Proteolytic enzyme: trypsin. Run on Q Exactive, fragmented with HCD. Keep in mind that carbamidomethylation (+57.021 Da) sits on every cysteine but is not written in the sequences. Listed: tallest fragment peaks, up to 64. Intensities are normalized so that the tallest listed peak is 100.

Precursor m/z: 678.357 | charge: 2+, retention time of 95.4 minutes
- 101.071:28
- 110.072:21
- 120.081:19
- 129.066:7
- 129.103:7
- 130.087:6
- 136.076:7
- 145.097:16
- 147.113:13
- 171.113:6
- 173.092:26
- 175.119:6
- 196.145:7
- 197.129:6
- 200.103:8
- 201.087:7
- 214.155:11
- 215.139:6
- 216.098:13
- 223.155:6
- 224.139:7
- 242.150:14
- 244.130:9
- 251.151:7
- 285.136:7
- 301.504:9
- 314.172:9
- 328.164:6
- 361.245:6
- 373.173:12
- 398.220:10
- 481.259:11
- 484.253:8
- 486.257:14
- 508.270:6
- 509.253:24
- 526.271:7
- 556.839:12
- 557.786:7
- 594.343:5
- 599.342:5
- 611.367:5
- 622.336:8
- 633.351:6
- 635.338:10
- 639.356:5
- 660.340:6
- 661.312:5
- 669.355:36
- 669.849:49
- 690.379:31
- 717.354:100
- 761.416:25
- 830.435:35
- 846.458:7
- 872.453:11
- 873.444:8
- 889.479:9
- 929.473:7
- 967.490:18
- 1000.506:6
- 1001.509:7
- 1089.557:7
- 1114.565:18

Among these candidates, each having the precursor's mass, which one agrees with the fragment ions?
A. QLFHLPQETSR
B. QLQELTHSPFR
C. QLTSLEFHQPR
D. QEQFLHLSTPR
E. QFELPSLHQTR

A. Matched b and y ions: 9 for A, 4 for B, 4 for C, 1 for D and 1 for E.

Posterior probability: 0.99
What each peak is: 101.071: a1 | 110.072: H immonium | 120.081: F immonium | 175.119: y1 | 214.155: a2 | 223.155: int HL-CO | 224.139: b2-H2O | 242.150: b2 | 251.151: int HL | 285.136: int FH | 398.220: int LFH | 484.253: y8++ | 508.270: b4-H2O | 509.253: b4-NH3 | 557.786: y9++ | 611.367: a5 | 622.336: b5-NH3 | 639.356: b5 | 669.355: precursor-H2O++ | 669.849: precursor-NH3++ | 717.354: y6 | 830.435: y7 | 846.458: b7-H2O | 967.490: y8 | 1114.565: y9
Another precursor seems to contribute: TAAELLQSQAQQAGGSQTLK [z=3] - 147.113: y1 | 173.092: b2 | 244.130: b3 | 361.245: y3 | 373.173: b4 | 486.257: b5 | 599.342: b6 | 690.379: y7 | 761.416: y8 | 889.479: y9